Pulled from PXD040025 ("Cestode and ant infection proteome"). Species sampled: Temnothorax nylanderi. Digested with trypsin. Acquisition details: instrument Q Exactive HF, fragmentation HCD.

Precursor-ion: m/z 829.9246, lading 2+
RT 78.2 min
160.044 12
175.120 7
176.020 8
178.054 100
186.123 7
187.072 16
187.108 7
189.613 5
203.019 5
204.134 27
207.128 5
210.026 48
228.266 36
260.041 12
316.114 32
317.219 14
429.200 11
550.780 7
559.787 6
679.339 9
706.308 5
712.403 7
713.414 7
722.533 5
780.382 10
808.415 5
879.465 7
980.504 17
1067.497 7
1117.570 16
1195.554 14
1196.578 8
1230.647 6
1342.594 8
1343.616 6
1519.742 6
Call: ADELLHTASEQFLGK (prob. 99%)
Modified residues: none
Chemical formula: C73H115N19O25
Calculated monoisotopic mass: 1657.8312 Da
Mass error: +2.1 ppm
Intensity explained: 42%
Bond coverage: 11 of 14
Ions assigned: 186.123 y2-H2O | 187.072 b2 | 187.108 y2-NH3 | 204.134 y2 | 316.114 b3 | 317.219 y3 | 429.200 b4 | 550.780 y10-NH3++ | 679.339 b6 | 780.382 b7 | 808.415 y7 | 879.465 y8 | 980.504 y9 | 1067.497 b10 | 1117.570 y10 | 1195.554 b11 | 1230.647 y11